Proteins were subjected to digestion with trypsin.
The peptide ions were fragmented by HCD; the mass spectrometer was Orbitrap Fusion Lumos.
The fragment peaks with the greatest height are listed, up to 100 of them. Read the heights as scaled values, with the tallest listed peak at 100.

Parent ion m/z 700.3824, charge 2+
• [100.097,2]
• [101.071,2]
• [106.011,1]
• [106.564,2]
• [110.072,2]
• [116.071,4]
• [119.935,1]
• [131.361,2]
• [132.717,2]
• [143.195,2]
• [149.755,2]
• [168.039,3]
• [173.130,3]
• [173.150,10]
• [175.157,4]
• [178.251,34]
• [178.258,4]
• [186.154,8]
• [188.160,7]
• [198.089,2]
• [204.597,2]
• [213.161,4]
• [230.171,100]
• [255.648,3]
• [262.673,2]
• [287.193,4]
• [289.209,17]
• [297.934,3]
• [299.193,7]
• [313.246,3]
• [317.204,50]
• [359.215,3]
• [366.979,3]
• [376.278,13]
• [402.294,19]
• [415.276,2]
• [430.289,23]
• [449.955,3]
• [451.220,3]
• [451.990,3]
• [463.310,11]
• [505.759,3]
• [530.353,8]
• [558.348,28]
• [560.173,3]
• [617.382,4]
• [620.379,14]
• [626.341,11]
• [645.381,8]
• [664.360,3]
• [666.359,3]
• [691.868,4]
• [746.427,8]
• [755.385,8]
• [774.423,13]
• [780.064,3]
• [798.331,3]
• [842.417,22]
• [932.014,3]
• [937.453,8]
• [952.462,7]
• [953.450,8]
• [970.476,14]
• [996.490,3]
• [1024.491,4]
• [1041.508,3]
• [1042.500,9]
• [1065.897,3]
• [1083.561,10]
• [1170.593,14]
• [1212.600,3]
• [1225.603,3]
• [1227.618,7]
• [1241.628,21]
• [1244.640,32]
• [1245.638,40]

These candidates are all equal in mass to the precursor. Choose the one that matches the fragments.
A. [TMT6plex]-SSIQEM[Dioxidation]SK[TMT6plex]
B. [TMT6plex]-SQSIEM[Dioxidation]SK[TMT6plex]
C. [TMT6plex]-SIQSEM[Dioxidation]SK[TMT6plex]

Answer: C

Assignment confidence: 0.90
Fragment ions: 101.07: immonium Q, 230.17: tag ion, 289.21: a1, 317.20: b1, 376.28: y1, 402.29: a2, 430.29: b2, 463.31: y2, 530.35: a3, 558.35: b3, 617.38: a4, 626.34: y3, 645.38: b4, 691.87: p-NH3 2+, 746.43: a5, 755.39: y4, 774.42: b5, 842.42: y5, 937.45: b6, 952.46: y6-H2O, 953.45: y6-NH3, 970.48: y6, 996.49: a7, 1024.49: b7, 1083.56: y7